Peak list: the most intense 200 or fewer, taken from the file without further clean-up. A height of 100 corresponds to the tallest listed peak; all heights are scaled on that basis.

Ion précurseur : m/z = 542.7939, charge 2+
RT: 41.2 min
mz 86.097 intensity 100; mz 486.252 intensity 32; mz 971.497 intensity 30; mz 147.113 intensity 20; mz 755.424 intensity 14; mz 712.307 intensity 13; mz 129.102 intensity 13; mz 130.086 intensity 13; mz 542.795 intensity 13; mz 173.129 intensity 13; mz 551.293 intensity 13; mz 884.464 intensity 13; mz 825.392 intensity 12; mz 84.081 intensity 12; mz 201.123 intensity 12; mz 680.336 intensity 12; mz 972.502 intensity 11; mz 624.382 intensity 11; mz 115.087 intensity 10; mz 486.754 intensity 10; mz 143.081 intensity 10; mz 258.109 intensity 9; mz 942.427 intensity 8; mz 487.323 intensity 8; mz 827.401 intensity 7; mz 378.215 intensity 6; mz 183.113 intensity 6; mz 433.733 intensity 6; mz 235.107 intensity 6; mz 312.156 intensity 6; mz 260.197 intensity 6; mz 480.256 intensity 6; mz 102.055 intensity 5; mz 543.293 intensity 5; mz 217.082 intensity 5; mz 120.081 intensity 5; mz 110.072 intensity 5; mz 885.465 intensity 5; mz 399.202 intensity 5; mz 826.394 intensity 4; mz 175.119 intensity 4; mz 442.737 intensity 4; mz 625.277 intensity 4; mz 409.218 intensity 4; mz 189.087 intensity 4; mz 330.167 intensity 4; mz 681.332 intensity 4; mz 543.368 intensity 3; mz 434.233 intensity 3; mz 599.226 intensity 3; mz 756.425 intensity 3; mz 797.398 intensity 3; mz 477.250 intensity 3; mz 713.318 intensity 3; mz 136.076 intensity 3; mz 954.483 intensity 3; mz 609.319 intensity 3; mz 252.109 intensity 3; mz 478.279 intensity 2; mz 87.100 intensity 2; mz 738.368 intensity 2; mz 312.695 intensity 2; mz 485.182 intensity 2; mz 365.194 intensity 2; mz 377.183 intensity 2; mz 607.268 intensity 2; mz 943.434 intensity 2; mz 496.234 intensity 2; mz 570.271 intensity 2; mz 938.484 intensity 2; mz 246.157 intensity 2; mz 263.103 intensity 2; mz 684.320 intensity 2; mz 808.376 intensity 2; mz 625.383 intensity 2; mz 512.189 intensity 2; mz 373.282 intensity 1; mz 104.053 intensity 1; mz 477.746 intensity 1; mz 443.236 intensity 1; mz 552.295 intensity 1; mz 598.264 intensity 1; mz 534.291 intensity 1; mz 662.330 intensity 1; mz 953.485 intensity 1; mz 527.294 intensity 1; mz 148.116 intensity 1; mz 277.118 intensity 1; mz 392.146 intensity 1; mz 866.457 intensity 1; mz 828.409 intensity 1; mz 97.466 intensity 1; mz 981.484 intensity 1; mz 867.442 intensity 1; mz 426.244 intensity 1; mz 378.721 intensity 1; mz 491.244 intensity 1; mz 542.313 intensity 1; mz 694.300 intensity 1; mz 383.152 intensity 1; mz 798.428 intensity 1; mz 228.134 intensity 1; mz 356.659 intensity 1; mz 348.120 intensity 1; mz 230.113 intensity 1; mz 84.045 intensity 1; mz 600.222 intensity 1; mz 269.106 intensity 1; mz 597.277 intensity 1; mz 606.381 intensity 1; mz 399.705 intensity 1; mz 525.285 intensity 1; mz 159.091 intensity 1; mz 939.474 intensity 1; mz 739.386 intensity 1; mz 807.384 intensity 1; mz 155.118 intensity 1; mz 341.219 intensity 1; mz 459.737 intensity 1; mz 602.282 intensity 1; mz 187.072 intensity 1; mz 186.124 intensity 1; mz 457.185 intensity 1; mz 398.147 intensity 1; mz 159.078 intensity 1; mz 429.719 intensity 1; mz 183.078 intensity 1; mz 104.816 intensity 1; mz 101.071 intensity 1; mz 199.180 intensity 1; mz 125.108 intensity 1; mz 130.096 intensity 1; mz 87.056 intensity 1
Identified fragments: 147.11 = y1 +K, 260.20 = y2 +L, 373.28 = y3 +L, 487.32 = y4 +N, 624.38 = y5 +H, 312.70 = y5^2+, 755.42 = y6 +M, 378.22 = y6^2+, 884.46 = y7 +E, 442.74 = y7^2+, 971.50 = y8 +S, 486.25 = y8^2+, 201.12 = b2 +IS, 330.17 = b3 +E, 598.26 = b5 +MH, 712.31 = b6 +N, 356.66 = b6^2+, 825.39 = b7 +L, 938.48 = b8 +L, 129.10 = y1-18, 130.09 = y1-17, 866.46 = y7-18, 867.44 = y7-17, 433.73 = y7-18^2+, 953.49 = y8-18, 477.25 = y8-18^2+, 183.11 = b2-18, 312.16 = b3-18, 694.30 = b6-18, 807.38 = b7-18, 173.13 = a2, 570.27 = a5, 797.40 = a7, 542.80 = parent^2+, 189.09 = internal SE-28, 217.08 = internal SE, 228.13 = internal NL, 252.11 = internal HN, 269.11 = internal MH, 341.22 = internal NLL, 348.12 = internal SEM, 365.19 = internal HNL, 383.15 = internal MHN, 398.15 = internal EMH, 478.28 = internal HNLL, 485.18 = internal SEMH, 496.23 = internal MHNL, 512.19 = internal EMHN, 84.05 = imm. E-18, 84.08 = imm. K-17, 86.10 = imm. L/I, 87.06 = imm. N, 102.06 = imm. E, 104.05 = imm. M, 110.07 = imm. H, 87.10 = imm. L/I isotope, 148.12 = y1 isotope, 434.23 = y7-18^2+ isotope, 443.24 = y7^2+ isotope, 486.75 = y8^2+ isotope, 543.29 = parent^2+ isotope, 625.38 = y5 isotope, 756.43 = y6 isotope, 826.39 = b7 isotope, 885.47 = y7 isotope, 972.50 = y8 isotope
Top hit: ISEMHNLLK
Match confidence: 0.99
Modified residues: none
Formula: C47H81N13O14S
Theoretical neutral mass: 1083.5747 Da
Precursor mass error: -1.3 ppm
Precursor neutral mass: 1083.573 Da

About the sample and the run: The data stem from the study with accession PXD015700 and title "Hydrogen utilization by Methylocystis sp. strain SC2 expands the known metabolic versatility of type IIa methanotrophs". Species sampled: Methylocystis hydrogenophila. Experimental condition: strain: SC2; material: cells. The digestion used trypsin. Acquisition instrument: Q Exactive.